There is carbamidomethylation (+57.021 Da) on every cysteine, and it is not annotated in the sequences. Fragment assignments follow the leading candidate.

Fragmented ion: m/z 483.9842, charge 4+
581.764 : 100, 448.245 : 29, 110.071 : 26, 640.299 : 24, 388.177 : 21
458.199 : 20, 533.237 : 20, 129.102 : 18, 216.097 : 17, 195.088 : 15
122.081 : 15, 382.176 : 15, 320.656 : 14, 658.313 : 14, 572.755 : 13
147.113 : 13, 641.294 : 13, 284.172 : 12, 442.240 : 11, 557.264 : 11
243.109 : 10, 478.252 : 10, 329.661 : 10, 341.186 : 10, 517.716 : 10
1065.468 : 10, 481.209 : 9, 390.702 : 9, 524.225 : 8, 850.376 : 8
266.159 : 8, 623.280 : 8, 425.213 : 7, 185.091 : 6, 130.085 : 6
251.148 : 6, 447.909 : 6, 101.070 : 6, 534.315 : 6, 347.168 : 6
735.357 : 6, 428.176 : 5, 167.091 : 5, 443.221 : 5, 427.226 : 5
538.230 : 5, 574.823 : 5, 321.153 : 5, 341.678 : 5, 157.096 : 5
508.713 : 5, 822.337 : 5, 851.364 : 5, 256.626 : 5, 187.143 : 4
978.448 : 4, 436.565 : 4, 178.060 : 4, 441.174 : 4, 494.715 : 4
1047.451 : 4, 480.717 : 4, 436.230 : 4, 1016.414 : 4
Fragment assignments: 581.76 = y10 2+ | 110.07 = H immonium | 640.30 = b6-H2O | 388.18 = y10 3+ | 458.20 = b4 | 533.24 = y9 2+ | 129.10 = y1-H2O | 216.10 = b2 | 195.09 = int HG | 658.31 = b6 | 572.76 = y10-H2O 2+ | 147.11 = y1 | 641.29 = b6-NH3 | 284.17 = y2 | 557.26 = b5 | 243.11 = int QN | 478.25 = y4 | 1065.47 = y9 | 481.21 = y8-NH3 2+ | 524.23 = y9-H2O 2+ | 850.38 = y7 | 266.16 = y2-H2O | 185.09 = int PS | 130.09 = y1-NH3 | 101.07 = Q immonium | 735.36 = y6 | 428.18 = int PSQD | 167.09 = int HG-CO | 443.22 = int NQVT | 157.10 = int PS-CO | 978.45 = y8 | 441.17 = b4-NH3 | 1047.45 = y9-H2O | 480.72 = y8-H2O 2+
Best match: SQNQVTIPSQDQEHGHK - 99%
PTMs: none
Formula: C79H125N27O30
Calculated monoisotopic mass: 1931.9086 Da
Bond coverage: 12 of 16
Organism: Homo sapiens
Observed mass: 1931.908 Da
Order not fixed by the main ion series: S1-Q2, N3-Q4, Q12-E13, H14-G15

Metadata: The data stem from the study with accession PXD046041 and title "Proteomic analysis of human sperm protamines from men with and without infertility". The sample was sourced from Homo sapiens. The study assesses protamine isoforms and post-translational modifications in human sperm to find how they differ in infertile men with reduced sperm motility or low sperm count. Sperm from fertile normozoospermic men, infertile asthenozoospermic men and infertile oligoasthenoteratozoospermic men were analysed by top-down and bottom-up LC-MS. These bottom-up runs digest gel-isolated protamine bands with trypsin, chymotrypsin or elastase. Sample conditions: material: sperm; extract: acid-extracted protamines, gel bands of protamine 1 and 2. Enzyme: trypsin. Instrument: Orbitrap Fusion Lumos.